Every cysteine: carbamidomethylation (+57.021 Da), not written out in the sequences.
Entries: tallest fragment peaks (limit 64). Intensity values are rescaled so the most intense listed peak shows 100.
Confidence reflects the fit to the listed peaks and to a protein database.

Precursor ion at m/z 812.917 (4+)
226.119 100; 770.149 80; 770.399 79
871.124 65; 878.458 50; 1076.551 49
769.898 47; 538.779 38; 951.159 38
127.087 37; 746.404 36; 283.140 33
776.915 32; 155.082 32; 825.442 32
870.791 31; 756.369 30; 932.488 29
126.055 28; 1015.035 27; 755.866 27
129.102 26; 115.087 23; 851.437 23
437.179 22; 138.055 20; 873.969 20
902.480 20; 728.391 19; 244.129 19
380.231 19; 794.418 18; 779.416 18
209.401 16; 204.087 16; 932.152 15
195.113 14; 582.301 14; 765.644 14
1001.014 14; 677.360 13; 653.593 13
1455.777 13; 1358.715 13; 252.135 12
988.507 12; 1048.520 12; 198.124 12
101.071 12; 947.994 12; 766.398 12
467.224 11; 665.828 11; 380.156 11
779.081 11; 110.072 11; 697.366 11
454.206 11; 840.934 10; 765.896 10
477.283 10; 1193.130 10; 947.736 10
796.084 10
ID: GNPQGPSPQGGNKPQGPPPPPGKPQGPPPQGGNK as its M+1 isotope (prob. 90%)
Modified residues: none
Elemental formula: C141H219N45O44
Explained intensity: 59%
From protein: Basic salivary proline-rich protein 1 (PRB1, P04280)
Order not shown by the fragments: G1-N2, P3-Q4, P6-S7, P8-Q9, G10-K13, P14-Q15, P21-K23, P24-Q25, Q30-K34
Identified fragments: 252.135 is y5(2+), 697.366 is y7, 794.418 is y8, 851.437 is y9, 1076.551 is y11, 538.779 is y11(2+), 1358.715 is y14, 1455.777 is y15, 728.391 is y15(2+), 776.915 is y16(2+), 825.442 is y17(2+), 873.969 is y18(2+), 902.480 is y19(2+), 1015.035 is y21(2+), 1193.130 is y25(2+), 870.791 is y27(3+), 932.152 is y29(3+), 951.159 is y30(3+), 769.898 is y32(4+), 454.206 is b5, 129.102 is y1-H2O, 244.129 is y2-NH3, 380.156 is b4-NH3, 437.179 is b5-NH3, 283.140 is int(PQG), 380.231 is int(PPGK), 467.224 is int(PQGPS), 477.283 is int(PPPGK), 582.301 is int(PQGGNK), 101.071 is Q immonium, 770.149 is y32(4+) iso1, 770.399 is y32(4+) iso2, 871.124 is y27(3+) iso1, 932.488 is y29(3+) iso1

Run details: Species of origin: Homo sapiens. Sample details: material: stimulated saliva; extract: LysC and trypsin digest; method: nano-LC C18 reversed phase, Q Exactive HF, top12 DDA HCD. These are HCD spectra.